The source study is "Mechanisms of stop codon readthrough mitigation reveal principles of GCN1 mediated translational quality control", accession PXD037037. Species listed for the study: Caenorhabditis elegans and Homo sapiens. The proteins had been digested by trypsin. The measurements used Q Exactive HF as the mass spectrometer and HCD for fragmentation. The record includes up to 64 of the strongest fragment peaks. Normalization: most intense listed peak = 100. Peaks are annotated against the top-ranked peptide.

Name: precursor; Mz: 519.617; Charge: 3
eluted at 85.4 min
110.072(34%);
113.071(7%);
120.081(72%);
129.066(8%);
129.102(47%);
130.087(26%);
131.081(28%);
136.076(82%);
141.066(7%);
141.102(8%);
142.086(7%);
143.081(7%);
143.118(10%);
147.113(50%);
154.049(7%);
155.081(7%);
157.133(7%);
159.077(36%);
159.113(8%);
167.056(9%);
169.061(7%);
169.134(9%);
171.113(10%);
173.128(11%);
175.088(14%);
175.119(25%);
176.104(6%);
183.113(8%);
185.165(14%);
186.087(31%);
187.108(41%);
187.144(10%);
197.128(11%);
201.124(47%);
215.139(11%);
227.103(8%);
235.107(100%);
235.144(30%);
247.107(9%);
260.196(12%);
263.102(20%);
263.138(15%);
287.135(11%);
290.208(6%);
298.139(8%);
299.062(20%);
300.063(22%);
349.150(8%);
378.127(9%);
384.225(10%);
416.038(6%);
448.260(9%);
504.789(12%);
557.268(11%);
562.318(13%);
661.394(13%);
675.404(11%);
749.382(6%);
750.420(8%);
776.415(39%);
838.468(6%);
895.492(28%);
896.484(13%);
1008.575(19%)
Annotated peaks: 147.113 -> y1, 260.196 -> y2, 675.404 -> y5, 838.468 -> y6, 895.492 -> y7, 1008.575 -> y8, 504.789 -> y8++, 159.077 -> b2, 287.135 -> b3, 129.102 -> y1-H2O, 130.087 -> y1-NH3, 141.066 -> b2-H2O, 131.081 -> a2, 349.150 -> internal GQY, 136.076 -> imm(Y)
Best hit: TGQYVLGYK[+58.0055]QTLK [70%]; else another sequence or form [30%]